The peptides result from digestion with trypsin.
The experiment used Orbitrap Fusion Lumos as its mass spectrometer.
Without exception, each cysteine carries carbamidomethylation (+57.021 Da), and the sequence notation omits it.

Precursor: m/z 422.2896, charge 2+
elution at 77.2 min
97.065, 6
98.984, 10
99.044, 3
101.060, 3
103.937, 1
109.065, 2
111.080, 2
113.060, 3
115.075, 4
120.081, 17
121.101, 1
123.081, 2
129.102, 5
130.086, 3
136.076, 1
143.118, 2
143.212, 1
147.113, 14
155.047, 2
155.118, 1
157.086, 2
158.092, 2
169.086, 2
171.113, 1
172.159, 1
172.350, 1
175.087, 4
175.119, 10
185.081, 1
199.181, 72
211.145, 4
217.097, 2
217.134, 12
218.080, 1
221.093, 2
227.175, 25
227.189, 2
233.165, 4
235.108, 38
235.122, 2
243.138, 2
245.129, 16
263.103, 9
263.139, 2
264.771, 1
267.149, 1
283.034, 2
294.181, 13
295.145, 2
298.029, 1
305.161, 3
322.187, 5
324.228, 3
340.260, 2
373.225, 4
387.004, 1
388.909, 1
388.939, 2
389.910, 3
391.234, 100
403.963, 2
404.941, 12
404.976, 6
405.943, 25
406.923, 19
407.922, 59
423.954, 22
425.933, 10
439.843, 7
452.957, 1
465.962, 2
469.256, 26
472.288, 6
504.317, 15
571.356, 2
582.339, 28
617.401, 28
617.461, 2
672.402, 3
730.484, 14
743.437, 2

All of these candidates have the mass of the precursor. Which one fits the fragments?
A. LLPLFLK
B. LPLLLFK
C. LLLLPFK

C

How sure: 0.99
Peak labels: 147.113 y1+ | 294.181 y2+ | 391.234 y3+ | 504.317 y4+ | 617.401 y5+ | 730.484 y6+ | 227.175 b2+ | 340.260 b3+ | 129.102 y1-H2O+ | 130.086 y1-NH3+ | 373.225 y3-H2O+ | 199.181 a2+ | 211.145 internal-LP | 217.134 internal-PF-CO | 245.129 internal-PF | 324.228 internal-LLP | 120.081 imm F